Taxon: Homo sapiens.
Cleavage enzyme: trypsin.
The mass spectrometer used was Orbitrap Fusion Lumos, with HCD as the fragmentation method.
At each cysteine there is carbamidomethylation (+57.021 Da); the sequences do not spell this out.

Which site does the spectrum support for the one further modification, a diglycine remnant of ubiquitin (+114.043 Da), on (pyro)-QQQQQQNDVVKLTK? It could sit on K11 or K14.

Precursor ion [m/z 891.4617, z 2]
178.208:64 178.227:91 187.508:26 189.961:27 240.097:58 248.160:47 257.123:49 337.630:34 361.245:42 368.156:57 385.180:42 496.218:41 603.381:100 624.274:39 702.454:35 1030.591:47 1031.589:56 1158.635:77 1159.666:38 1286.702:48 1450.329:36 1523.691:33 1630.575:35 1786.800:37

The position is K11, as in (pyro)-QQQQQQNDVVK(gg)LTK. The modification must be on K11, not on K14, to fit y2 at 248.160 and y3 at 361.245.

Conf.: near certain, 99%
Matched peaks: 248.160 y2 | 361.245 y3 | 603.381 y4 | 702.454 y5 | 1030.591 y8 | 1158.635 y9 | 1286.702 y10 | 240.097 b2 | 368.156 b3 | 496.218 b4 | 624.274 b5 | 257.123 internal-QQ | 385.180 internal-QQQ | 1031.589 y8 iso1